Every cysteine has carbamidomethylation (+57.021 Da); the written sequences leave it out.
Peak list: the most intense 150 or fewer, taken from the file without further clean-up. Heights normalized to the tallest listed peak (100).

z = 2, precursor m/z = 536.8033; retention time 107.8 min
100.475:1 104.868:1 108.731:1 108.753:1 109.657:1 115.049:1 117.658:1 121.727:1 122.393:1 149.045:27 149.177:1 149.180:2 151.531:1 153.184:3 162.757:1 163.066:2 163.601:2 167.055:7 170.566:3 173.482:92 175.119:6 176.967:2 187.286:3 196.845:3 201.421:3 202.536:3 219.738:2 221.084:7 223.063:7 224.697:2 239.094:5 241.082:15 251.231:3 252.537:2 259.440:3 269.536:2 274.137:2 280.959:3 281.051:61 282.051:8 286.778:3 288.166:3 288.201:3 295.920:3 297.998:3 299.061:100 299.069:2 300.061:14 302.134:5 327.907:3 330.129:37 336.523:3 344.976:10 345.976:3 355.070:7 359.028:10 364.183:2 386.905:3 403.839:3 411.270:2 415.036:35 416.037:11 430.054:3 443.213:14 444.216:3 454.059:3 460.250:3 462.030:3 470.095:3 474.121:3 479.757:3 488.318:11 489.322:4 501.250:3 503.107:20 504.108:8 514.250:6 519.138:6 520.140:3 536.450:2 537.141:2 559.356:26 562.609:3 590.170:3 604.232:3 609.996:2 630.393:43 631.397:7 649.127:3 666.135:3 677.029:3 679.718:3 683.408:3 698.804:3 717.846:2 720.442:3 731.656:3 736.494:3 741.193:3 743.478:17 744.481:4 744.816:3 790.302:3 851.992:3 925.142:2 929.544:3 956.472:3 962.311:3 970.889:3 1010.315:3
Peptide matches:
  (ac)-TDALAASLLR 99%
Chemical formula: C46H81N13O16 | Error: -0.4 ppm | Share of listed intensity explained: 25% | Bonds covered: 7 of 9 | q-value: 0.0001 | Species: Chlamydomonas reinhardtii | Order not fixed by the main ion series: D2-A3, S7-L8
Fragment matches: 175.119 = y1; 241.082 = b2-18; 288.201 = y2; 302.134 = a3; 330.129 = b3; 443.213 = b4; 444.216 = b4 M+1; 488.318 = y4; 489.322 = y4 M+1; 514.250 = b5; 559.356 = y5; 630.393 = y6; 631.397 = y6 M+1; 743.478 = y7; 744.481 = y7 M+1; 929.544 = y9

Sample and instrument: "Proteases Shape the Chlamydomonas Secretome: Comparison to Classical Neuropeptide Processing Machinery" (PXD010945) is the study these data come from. Sample origin: Chlamydomonas reinhardtii. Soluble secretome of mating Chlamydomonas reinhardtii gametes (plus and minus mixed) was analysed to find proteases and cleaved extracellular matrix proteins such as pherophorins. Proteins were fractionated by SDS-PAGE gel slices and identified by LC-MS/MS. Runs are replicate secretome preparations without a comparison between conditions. Conditions of this sample: material: soluble secretome of mating gametes; extract: SDS-PAGE gel slice, tryptic digest. The proteins had been digested by trypsin. MS/MS on Orbitrap Fusion, fragmentation by HCD.